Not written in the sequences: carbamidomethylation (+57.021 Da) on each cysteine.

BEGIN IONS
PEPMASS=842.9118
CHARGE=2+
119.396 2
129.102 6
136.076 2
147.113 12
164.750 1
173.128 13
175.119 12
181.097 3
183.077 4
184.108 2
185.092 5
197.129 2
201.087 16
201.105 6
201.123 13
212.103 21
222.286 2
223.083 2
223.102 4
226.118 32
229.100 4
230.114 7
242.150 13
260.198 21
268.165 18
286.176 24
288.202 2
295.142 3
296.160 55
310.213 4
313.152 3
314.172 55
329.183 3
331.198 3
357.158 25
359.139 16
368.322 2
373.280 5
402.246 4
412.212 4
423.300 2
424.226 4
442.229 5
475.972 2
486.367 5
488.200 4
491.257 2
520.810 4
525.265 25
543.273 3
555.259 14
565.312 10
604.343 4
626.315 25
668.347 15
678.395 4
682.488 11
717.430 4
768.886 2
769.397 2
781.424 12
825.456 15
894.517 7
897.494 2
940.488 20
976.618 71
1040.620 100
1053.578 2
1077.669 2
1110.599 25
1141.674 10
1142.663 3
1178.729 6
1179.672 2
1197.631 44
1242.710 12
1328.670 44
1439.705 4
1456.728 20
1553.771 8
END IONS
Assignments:
- y1 +R, 175.119
- y2 +I, 288.202
- y3 +N, 402.246
- y4 +Y, 565.312
- y5 +I, 678.395
- y6 +F, 825.456
- y7 +D, 940.488
- y8 +L, 1053.578
- y9 +G, 1110.599
- y10 +S, 1197.631
- y11 +M, 1328.670
- y12 +Q, 1456.728
- y13 +P, 1553.771
- b2 +MP, 229.100
- b3 +Q, 357.158
- b4 +M, 488.200
- y12-NH3, 1439.705
- y13-NH3++, 768.886
- a2, 201.105
- int FIY, 424.226
- immonium Y, 136.076
Top hit: MPQMSGLDFIYNIR (confidence 99%)
PTMs: none; Formula: C75H117N19O21S2; Share of listed intensity explained: 26%; Backbone bonds with an ion: 13 of 13; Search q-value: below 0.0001; Observed mass: 1683.809 Da; Order taken from the database: none

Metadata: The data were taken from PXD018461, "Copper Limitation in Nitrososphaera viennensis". Sampled organism(s): Nitrososphaera viennensis EN76. Conditions of this sample: strain: EN76; material: cells; treatment: copper limitation (TETA chelator); time: 13 days; extract: TRIzol protein extract. The protease here was trypsin. Source instrument: Q Exactive Plus. Peaks come from MaxQuant's processed lists, in which most multiply charged fragments are given as 1+.